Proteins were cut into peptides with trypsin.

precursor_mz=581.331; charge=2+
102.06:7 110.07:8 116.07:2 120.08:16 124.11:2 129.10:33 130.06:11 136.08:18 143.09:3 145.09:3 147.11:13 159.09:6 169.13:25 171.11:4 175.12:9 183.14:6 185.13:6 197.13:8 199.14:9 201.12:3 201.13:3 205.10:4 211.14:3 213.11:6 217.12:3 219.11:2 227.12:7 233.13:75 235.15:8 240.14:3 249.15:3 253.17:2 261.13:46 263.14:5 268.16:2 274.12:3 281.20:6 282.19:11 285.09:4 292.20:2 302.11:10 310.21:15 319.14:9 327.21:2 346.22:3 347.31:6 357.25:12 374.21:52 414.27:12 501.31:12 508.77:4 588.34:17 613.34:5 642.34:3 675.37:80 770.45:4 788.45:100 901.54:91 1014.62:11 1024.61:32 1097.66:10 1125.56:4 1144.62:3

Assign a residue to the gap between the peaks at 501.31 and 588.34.
Between the peaks lies a gap of 87.03, matching serine (S), for which the residue mass is 87.03.

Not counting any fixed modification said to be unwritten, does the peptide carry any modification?
Yes - oxidation on M1.

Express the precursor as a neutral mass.
1160.647 Da, found by subtracting 1.00728 from the m/z and multiplying the difference by 2.

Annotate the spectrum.
357.25 y3, 414.27 y4, 501.31 y5, 588.34 y6, 675.37 y7, 788.45 y8, 901.54 y9, 1014.62 y10, 261.13 b2, 374.21 b3, 770.45 y8-H2O, 197.13 b2-CH4SO, 233.13 a2, 346.22 a3, 201.12 internal-IS, 211.14 internal-PI

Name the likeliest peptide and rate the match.
M[Oxidation]LLISSSGPIK
Chance of being right: 99%
Alternative assignments: nothing close

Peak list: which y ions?
y3, y4, y5, y6, y7, y8, y9 and y10.

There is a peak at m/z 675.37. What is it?
The annotation at m/z 675.37 is y7, which stands for the last 7 residues (SSSGPIK), charge 1+.

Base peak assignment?
Peak at m/z 788.45, assigned y8: the last 8 residues (ISSSGPIK), charge 1+.

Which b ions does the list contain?
b2 and b3.